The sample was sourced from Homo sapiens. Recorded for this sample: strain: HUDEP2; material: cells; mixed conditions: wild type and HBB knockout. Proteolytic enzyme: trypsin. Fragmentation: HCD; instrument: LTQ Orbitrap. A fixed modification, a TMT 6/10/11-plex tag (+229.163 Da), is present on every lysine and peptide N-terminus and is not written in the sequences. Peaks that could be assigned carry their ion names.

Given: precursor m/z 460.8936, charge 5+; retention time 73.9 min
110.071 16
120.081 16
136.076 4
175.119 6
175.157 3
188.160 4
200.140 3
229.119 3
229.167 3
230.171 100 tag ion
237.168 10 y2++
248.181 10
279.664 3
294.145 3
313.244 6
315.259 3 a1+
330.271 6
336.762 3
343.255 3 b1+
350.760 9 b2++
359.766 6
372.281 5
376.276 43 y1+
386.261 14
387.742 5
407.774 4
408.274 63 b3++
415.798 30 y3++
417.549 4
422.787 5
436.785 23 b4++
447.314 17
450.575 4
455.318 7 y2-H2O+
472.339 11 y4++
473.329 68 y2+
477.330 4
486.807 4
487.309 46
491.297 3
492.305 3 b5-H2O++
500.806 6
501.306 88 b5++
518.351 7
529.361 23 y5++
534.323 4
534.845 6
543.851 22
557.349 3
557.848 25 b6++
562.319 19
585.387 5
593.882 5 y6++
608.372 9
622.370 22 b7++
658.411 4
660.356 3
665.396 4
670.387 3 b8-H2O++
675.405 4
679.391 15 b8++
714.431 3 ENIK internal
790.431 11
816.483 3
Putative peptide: LKN[Deamidated]GELENIKPK
Est. probability: 99%
Alternative assignments: none
Modified residues: deamidation on N3 | Chemical formula: C93[13C]16H186N20[15N]4O28 | Calculated mass: 2299.4287 Da | Source protein: Platelet-activating factor acetylhydrolase IB subunit alpha2 (PAFAH1B2, P68402) | Location: 85-96 | Species: Homo sapiens | Stretches of unproven order: none